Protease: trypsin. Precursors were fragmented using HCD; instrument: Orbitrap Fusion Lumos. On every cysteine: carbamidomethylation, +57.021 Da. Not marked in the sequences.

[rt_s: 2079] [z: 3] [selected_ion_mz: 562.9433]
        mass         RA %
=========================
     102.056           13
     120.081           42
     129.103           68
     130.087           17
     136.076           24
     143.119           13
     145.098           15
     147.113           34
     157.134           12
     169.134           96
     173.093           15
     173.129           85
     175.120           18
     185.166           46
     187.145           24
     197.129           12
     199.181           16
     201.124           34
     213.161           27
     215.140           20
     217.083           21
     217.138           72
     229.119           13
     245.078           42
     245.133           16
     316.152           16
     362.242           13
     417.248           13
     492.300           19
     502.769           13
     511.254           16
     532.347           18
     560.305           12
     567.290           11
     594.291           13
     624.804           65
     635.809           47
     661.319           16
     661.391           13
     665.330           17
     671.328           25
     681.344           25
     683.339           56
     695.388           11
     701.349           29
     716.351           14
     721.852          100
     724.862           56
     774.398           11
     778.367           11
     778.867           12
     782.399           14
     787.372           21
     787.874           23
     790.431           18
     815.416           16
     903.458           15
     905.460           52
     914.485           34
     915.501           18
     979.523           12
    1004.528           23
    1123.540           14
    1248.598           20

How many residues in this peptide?
Number of residues: 14.

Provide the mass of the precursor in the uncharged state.
With 1.00728 as the proton mass, (m/z − 1.00728) × 3 = 1685.808 Da.

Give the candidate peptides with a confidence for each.
#1 LMTAFGYNKEDIER	99%

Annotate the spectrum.
102.056 E immonium; 120.081 F immonium; 136.076 Y immonium; 175.120 y1; 217.138 a2; 245.133 b2; 417.248 y3; 635.809 y10 2+; 661.319 y5; 671.328 y11 2+; 721.852 y12 2+; 778.367 y13-H2O 2+; 778.867 y13-H2O 2+ isotope; 787.372 y13 2+; 787.874 y13 2+ isotope; 903.458 y7; 1123.540 y9